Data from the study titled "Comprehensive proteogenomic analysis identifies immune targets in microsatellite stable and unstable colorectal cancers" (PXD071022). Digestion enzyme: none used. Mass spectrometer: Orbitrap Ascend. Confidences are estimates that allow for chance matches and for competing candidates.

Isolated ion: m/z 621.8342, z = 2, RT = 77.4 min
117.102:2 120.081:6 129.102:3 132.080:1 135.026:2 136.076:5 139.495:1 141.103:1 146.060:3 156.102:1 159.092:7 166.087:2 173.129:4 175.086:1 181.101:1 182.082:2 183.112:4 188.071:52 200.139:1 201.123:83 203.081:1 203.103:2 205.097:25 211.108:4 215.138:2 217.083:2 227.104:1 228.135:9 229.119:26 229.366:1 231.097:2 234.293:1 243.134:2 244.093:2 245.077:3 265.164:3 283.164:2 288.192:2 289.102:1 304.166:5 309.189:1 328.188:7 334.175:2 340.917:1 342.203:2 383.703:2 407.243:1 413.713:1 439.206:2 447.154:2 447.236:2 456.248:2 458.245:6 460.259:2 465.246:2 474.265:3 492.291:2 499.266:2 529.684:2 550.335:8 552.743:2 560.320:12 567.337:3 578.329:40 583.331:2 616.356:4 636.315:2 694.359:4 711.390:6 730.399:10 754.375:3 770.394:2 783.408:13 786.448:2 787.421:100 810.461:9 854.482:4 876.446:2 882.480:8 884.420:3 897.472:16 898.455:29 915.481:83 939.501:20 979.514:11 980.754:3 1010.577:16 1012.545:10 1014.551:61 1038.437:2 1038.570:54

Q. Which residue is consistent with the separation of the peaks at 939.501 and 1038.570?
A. Observed 99.069, residue mass 99.068, matched to valine (V).

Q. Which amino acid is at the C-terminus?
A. Tryptophan, W.

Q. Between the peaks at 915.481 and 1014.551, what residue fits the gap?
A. Here the gap is 99.070, a match for valine (V) with its residue mass of 99.068.

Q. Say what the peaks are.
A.
  205.10 y1+
  304.17 y2+
  460.26 y4+
  616.36 y5+
  730.40 y6+
  787.42 y7+
  915.48 y8+
  458.25 y8++
  1014.55 y9+
  229.12 b2+
  328.19 b3+
  456.25 b4+
  783.41 b7+
  882.48 b8+
  939.50 b9+
  1038.57 b10+
  770.39 y7-NH3+
  898.46 y8-NH3+
  499.27 y9-NH3++
  211.11 b2-H2O+
  201.12 a2+
  854.48 a8+
  1010.58 a10+
  200.14 int(VQ-CO)
  228.14 int(VQ)
  159.09 immonium W

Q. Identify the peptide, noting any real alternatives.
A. DIVQGNRVGVW 0.99

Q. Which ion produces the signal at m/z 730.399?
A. mz=730.399; ion=y6+; description=the last 6 residues (NRVGVW), charge 1+

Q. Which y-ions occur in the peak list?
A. y1, y2, y4, y5, y6, y7, y8 and y9.

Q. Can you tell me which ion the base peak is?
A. The ion at m/z 787.421 is y7+, corresponding to the last 7 residues (GNRVGVW), charge 1+.

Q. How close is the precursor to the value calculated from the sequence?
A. The calculated m/z equals 621.8331; accordingly, the error equals +1.8 ppm.